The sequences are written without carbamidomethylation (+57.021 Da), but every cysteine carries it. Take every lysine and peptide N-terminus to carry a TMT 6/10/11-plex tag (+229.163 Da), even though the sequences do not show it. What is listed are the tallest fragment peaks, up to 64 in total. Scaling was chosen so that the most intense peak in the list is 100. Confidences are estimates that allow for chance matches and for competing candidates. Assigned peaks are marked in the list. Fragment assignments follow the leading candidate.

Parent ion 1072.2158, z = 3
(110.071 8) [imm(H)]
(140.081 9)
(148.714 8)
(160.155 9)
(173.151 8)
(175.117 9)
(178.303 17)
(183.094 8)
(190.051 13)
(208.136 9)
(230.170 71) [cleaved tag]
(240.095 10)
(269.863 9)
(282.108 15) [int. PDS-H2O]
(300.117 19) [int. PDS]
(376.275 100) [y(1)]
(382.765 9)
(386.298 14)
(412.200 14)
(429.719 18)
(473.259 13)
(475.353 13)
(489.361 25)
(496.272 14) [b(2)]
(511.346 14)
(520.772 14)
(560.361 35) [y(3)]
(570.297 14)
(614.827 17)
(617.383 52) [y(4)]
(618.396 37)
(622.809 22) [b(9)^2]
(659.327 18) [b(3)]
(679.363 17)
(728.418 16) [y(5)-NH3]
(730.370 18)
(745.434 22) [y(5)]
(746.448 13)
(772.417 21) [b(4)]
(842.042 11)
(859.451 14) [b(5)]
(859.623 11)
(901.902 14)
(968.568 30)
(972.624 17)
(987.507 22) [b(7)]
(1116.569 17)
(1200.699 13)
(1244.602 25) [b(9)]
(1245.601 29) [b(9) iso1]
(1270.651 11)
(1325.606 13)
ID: EHYLSGAQEPDSMAGVIVEQVQGPSK, 0.90
PTMs: only the fixed ones
Chemical formula: C134[13C]8H226N34[15N]2O46S
Precursor mass error: -3.9 ppm
Intensity explained: 50%
From protein: Plexin-A3 (Plxna3, P70208)
Observed mass: 3213.626 Da

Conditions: Species listed for the study: Homo sapiens and Mus musculus. Conditions of this sample: method: TMT isobaric labelling, high pH reversed-phase fractionation, nanoLC-MS/MS DDA; fraction: fraction 10. The sample was digested using trypsin. Fragmentation technique: HCD.